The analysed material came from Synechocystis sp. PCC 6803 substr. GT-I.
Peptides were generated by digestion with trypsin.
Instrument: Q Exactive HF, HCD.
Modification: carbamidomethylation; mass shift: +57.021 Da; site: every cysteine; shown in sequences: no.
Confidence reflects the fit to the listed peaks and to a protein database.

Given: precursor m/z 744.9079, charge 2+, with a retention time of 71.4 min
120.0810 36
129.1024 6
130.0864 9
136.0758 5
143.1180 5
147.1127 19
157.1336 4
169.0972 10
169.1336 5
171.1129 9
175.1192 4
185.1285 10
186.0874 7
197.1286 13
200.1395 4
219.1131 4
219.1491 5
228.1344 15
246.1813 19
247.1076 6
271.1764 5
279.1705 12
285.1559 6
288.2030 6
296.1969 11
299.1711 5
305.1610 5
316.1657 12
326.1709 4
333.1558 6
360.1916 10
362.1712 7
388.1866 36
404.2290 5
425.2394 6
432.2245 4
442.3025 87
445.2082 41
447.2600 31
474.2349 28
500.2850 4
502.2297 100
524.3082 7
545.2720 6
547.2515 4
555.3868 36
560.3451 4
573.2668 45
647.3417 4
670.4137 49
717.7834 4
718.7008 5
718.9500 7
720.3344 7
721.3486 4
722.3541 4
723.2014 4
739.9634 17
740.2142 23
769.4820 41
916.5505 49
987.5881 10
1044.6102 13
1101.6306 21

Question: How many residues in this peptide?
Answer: Length: 14 residues.

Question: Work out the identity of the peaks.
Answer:
147.11	y1
246.18	y2
442.30	y4
555.39	y5
670.41	y6
769.48	y7
916.55	y8
987.59	y9
1044.61	y10
1101.63	y11
388.19	b3
445.21	b4
502.23	b5
573.27	b6
720.33	b7
129.10	y1-H2O
130.09	y1-NH3
247.11	a2
360.19	a3
474.23	a5
545.27	a6
143.12	internal LG-CO
169.13	internal PV-CO
171.11	internal LG
186.09	internal GGA
197.13	internal PV
219.11	internal AF
228.13	internal LGG
296.20	internal PVV
299.17	internal LGGA
326.17	internal DLP
333.16	internal GGAF
362.17	internal FVD
425.24	internal VDLP
120.08	imm(F)
136.08	imm(Y)

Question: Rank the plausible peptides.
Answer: (pyro)-QYLGGAFVDLPVVK
Confidence: 0.99
Next best: none

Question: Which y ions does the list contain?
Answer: y1, y2, y4, y5, y6, y7, y8, y9, y10 and y11.

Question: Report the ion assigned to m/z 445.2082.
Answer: The ion b4 accounts for m/z 445.2082: the first 4 residues (QYLG), charge 1+.

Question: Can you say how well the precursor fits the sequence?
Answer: The calculated m/z comes out at 744.9085, for an error of -0.8 ppm.

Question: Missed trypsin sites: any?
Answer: It has none.